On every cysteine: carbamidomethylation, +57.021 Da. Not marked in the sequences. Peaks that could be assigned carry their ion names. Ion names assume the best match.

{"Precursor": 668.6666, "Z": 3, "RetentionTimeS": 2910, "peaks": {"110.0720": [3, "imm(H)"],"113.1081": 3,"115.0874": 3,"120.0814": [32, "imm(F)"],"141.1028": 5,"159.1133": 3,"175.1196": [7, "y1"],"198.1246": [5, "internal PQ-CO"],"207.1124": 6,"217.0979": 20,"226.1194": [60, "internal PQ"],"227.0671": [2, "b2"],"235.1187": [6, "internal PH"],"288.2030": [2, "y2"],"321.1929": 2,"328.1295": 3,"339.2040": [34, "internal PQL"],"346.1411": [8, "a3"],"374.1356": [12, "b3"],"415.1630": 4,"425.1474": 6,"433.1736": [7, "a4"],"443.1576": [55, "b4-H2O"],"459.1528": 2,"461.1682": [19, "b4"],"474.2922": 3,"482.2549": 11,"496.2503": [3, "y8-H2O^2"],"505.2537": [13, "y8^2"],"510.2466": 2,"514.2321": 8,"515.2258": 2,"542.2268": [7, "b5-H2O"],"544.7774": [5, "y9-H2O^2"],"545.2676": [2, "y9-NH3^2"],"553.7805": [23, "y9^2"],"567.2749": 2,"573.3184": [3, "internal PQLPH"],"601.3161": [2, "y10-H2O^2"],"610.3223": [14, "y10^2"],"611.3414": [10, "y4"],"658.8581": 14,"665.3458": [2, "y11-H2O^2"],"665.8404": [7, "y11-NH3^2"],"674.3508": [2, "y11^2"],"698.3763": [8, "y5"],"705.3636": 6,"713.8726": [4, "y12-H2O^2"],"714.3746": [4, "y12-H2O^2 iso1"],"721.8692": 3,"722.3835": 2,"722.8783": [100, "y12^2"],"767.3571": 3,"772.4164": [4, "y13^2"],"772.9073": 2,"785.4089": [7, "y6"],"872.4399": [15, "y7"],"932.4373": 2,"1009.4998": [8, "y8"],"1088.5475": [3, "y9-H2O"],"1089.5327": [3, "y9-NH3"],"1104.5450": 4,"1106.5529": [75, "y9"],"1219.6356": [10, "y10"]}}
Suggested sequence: (-17.03)-QDFSVPQLPHSSSHWLR
Match confidence: 99%
PTMs: cyclisation to pyroglutamate on the N-terminus
Theoretical neutral mass: 2002.9650 Da
Share of listed intensity explained: 83%
Bond coverage: 14 of 16
Protein: Melanocyte protein PMEL (PMEL, P40967)
Location: 623-639
Protein's organism: Homo sapiens

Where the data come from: In terms of species, the sample is from Homo sapiens. The proteins were cleaved with trypsin. Fragmented using HCD.